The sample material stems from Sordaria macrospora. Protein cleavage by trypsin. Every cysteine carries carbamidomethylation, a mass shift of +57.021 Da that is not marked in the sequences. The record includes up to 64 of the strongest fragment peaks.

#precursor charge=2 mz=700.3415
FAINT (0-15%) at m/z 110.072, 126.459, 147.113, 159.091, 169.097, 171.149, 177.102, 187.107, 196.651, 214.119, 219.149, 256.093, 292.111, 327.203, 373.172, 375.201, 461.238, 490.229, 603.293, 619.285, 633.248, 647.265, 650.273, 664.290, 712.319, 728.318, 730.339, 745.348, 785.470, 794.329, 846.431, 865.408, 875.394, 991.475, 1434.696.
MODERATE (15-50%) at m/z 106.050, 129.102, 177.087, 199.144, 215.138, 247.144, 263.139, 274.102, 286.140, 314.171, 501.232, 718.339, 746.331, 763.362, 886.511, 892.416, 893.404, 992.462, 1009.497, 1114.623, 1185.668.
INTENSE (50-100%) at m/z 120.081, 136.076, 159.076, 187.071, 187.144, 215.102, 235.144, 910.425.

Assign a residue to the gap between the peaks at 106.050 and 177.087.
The residue mass of alanine (A) is 71.037, which matches the gap of 71.037.

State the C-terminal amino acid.
It is serine (S).

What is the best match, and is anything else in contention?
VYGTDNLFVVDAS, 99%

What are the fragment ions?
y(1)+	106.050
imm. F	120.081
imm. Y	136.076
y(2)-H2O+	159.076
int(VV-CO)	171.149
y(2)+	177.087
int(DA)	187.071
int(VD-CO)	187.107
int(VV)	199.144
int(VD)	215.102
int(FV-CO)	219.149
a(2)+	235.144
int(FV)	247.144
b(2)+	263.139
y(3)-H2O+	274.102
int(VDA)	286.140
y(3)+	292.111
int(VVD)	314.171
y(4)-H2O+	373.172
int(NLF)	375.201
int(FVVD)	461.238
int(DNLF)	490.229
b(6)-NH3+	633.248
b(6)+	650.273
b(7)-H2O+	745.348
b(7)-NH3+	746.331
b(7)+	763.362
y(8)-H2O+	846.431
b(8)-H2O+	892.416
b(8)-NH3+	893.404
b(8)+	910.425
b(9)-H2O+	991.475
b(9)-NH3+	992.462
b(9)+	1009.497

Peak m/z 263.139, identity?
That peak, m/z 263.139, is b(2)+: the first 2 residues (VY), charge 1+.

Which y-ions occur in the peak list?
y1, y2 and y3.

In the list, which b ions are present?
b2, b6, b7, b8 and b9.

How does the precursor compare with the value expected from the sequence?
The calculated m/z is 700.3406, so the error is +1.2 ppm.